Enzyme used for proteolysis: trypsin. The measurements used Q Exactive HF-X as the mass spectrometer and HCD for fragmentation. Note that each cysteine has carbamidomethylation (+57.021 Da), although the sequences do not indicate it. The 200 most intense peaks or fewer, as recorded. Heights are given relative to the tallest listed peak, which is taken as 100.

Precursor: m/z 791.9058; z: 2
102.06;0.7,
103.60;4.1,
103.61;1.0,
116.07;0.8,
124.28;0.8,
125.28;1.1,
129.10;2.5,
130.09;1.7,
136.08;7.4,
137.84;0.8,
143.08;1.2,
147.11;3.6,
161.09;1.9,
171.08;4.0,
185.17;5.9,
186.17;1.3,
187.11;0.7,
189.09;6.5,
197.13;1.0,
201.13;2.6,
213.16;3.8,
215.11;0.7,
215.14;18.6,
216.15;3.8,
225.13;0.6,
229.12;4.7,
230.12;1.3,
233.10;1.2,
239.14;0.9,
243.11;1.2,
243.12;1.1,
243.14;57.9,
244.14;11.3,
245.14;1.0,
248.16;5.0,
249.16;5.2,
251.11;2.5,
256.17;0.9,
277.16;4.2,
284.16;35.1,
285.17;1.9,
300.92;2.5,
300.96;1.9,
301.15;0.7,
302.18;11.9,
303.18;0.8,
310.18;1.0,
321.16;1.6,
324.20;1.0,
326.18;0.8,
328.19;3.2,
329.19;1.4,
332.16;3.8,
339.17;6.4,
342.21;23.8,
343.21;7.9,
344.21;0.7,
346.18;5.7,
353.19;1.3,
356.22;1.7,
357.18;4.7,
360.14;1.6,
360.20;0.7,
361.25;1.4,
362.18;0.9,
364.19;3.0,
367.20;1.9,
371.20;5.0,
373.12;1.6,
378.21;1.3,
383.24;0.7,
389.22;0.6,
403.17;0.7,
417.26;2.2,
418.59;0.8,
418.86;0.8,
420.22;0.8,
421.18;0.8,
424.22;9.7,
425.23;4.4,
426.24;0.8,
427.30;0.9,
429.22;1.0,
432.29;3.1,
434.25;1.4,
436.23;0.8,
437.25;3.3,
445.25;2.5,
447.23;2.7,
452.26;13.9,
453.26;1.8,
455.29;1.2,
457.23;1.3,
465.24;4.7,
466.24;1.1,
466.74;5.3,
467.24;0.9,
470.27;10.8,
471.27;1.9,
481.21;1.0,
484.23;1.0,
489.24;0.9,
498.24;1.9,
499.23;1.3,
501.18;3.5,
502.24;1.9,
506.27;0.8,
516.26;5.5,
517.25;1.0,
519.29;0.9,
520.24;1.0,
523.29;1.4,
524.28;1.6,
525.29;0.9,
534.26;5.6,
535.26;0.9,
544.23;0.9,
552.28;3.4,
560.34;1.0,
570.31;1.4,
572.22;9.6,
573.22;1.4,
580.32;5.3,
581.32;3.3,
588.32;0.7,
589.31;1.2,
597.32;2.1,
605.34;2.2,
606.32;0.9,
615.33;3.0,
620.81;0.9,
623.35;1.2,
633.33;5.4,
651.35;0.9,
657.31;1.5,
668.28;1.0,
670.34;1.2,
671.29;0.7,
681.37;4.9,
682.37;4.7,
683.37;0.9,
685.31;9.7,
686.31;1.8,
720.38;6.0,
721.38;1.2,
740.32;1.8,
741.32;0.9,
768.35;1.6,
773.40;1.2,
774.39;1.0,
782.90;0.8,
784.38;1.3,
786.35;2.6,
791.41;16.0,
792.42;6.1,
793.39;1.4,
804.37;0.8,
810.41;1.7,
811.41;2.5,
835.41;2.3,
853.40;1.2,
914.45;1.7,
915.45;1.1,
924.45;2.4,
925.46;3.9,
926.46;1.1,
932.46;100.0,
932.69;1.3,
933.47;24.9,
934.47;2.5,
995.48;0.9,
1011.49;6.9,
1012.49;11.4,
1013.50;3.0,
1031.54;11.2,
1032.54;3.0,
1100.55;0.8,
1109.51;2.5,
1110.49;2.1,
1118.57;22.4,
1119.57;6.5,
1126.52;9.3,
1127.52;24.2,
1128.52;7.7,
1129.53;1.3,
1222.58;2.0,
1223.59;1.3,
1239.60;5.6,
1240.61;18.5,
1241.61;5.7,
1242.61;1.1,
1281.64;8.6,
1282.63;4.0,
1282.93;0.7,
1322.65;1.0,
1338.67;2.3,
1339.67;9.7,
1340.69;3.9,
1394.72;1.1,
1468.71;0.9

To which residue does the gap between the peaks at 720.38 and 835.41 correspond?
gap=115.03; residue=aspartate (D); residue mass=115.03

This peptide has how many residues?
14 residues.

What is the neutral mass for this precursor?
1581.797 Da, calculated as (m/z − 1.00728) × 2.

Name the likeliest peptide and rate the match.
STLYSVPDCQAITK
Confidence: very strong
Also possible: none close

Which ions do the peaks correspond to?
147.11 y1 | 248.16 y2 | 361.25 y3 | 432.29 y4 | 720.38 y6 | 835.41 y7 | 932.46 y8 | 466.74 y8++ | 1031.54 y9 | 1118.57 y10 | 1281.64 y11 | 1394.72 y12 | 189.09 b2 | 302.18 b3 | 465.24 b4 | 552.28 b5 | 651.35 b6 | 129.10 y1-H2O | 130.09 y1-NH3 | 914.45 y8-H2O | 1100.55 y10-H2O | 171.08 b2-H2O | 284.16 b3-H2O | 447.23 b4-H2O | 534.26 b5-H2O | 633.33 b6-H2O | 161.09 a2 | 437.25 a4 | 623.35 a6 | 782.90 p-H2O++ | 187.11 internal SV | 197.13 internal VP | 215.14 internal TL | 233.10 internal YS-H2O | 249.16 internal LY-CO | 251.11 internal YS | 277.16 internal LY | 346.18 internal LYS-H2O | 360.14 internal CQA | 360.20 internal TLY-H2O | 364.19 internal LYS | 373.12 internal PDC | 378.21 internal TLY | 501.18 internal PDCQ | 572.22 internal PDCQA | 685.31 internal PDCQAI | 136.08 imm Y | 216.15 internal TL iso1 | 285.17 b3-H2O iso1 | 303.18 b3 iso1 | 466.24 b4 iso1 | 467.24 y8++ iso1 | 535.26 b5-H2O iso1 | 573.22 internal PDCQA iso1 | 686.31 internal PDCQAI iso1 | 721.38 y6 iso1 | 915.45 y8-H2O iso1 | 933.47 y8 iso1 | 934.47 y8 iso2 | 1032.54 y9 iso1 | 1119.57 y10 iso1
Probably co-isolated: IEVLDSNETGVGGYK, 2+, precursor 790.91. Ions: 243.14 b2 | 310.18 y2 | 342.21 b3 | 367.20 y3 | 424.22 y4 | 455.29 b4 | 523.29 y5 | 580.32 y6 | 681.37 y7 | 810.41 y8 | 924.45 y9 | 1011.49 y10 | 1126.52 y11 | 1239.60 y12 | 1338.67 y13